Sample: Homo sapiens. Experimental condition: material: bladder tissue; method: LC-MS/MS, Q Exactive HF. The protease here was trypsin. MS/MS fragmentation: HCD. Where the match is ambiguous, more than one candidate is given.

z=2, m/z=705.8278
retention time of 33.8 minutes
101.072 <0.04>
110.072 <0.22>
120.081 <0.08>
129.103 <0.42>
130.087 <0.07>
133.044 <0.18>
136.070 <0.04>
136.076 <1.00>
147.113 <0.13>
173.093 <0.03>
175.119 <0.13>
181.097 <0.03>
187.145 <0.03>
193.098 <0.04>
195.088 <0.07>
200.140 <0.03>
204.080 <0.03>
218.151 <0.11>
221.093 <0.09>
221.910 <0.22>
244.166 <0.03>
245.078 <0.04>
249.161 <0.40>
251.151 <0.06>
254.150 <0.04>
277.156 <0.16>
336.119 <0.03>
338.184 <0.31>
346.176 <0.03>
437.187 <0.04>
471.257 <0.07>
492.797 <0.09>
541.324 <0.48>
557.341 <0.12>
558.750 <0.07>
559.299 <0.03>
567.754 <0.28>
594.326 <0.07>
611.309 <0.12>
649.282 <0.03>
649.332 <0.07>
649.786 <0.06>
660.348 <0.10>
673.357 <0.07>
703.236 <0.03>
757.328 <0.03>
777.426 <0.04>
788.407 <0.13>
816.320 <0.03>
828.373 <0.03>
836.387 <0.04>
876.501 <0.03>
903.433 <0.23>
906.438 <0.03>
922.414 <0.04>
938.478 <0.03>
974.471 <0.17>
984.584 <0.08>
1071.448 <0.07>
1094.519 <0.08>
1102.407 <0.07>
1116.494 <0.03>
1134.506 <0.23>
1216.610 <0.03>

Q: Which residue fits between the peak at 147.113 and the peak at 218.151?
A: Delta = 71.038; match: alanine (A) (residue mass 71.037).

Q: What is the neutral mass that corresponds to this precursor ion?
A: A neutral mass of 1409.641 Da follows from (m/z − 1.00728) × 2.

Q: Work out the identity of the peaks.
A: 147.113 = y1 +K; 218.151 = y2 +A; 594.326 = y5 +TFQ; 788.407 = y7 +GH; 903.433 = y8 +N(deam); 974.471 = y9 +A; 1134.506 = y10 +C(cam); 567.754 = y10(2+); 649.282 = y11(2+) +Y; 277.156 = b2 +LY; 437.187 = b3 +C(cam); 129.103 = y1-H2O; 130.087 = y1-NH3; 200.140 = y2-H2O; 1116.494 = y10-H2O; 558.750 = y10-H2O(2+); 249.161 = a2; 195.088 = GH internal; 101.072 = imm. Q; 110.072 = imm. H; 120.081 = imm. F; 133.044 = imm. C(cam); 136.076 = imm. Y

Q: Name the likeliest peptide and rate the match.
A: LYC(cam)AN(deam)GHTFQAK (0.99)